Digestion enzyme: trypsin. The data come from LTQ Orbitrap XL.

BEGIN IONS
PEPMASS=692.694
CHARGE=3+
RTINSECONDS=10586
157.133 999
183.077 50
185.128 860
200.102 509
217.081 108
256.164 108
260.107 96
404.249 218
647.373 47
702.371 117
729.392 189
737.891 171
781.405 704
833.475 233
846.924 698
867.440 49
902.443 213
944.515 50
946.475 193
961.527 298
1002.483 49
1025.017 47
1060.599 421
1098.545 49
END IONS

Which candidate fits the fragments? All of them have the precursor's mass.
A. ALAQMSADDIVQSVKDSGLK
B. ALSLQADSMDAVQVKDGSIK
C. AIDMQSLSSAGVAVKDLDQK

Option A, ALAQMSADDIVQSVKDSGLK. b and y ions matched: 12 for A, 4 for B and 2 for C.

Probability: 99%
Fragment assignments: a2 at 157.133, b2 at 185.128, y15^2+ at 781.405, y16^2+ at 846.924, AQ internal at 200.102, y10 at 1060.599, y9 at 961.527, y8 at 833.475, y4 at 404.249, y17-17^2+ at 902.443, y18^2+ at 946.475, y14^2+ at 737.891, y13^2+ at 702.371, b3 at 256.164, QM internal at 260.107, y6 at 647.373